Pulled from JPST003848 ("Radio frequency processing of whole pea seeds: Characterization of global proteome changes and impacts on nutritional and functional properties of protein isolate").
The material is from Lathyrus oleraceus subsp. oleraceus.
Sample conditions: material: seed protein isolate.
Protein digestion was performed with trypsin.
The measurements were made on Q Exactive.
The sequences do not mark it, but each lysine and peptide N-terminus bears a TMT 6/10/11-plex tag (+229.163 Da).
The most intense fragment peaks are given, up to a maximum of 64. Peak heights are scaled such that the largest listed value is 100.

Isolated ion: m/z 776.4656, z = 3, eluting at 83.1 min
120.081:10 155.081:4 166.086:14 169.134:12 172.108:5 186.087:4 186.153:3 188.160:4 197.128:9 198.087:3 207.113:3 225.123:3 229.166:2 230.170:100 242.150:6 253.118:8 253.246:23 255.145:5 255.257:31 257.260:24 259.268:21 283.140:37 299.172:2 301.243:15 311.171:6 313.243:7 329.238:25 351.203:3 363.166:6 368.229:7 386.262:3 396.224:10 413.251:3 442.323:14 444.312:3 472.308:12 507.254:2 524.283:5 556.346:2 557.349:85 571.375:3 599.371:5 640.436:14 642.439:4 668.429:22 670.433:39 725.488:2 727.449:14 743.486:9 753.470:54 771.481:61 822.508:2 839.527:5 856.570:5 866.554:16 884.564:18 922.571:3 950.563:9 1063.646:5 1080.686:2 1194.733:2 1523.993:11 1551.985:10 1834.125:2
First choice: VLDLTIPVNKPGQLQSF (0.99)
Chemical formula: C102[13C]8H181N23[15N]2O29 | Explained intensity: 76% | Bonds covered: 12 of 16 | Observed mass: 2326.375 Da | Specificity: one end was not made by the enzyme | Stretches of unproven order: P7-V8, P11-Q13, L14-Q15
Identified fragments:
y1 166.09
y2 253.12
b1 329.24
b2 442.32
b3 557.35
b4 670.43
b5 771.48
b6 884.56
b8 1080.69
b9 1194.73
b10 1551.99
b13 1834.13
y3-H2O 363.17
b5-H2O 753.47
b6-H2O 866.55
a1 301.24
a4 642.44
a5 743.49
a6 856.57
a10 1523.99
int(PG) 155.08
int(PV-CO) 169.13
int(GQ) 186.09
int(PV) 197.13
int(QL) 242.15
int(PGQ) 283.14
int(GQL) 299.17
int(PVN) 311.17
int(PGQL) 396.22
int(NK-CO) 444.31
int(NK) 472.31
int(PGQLQ) 524.28
int(VNK) 571.38
int(PVNK) 668.43
int(PVNKPG) 822.51
imm F 120.08
tag ion 230.17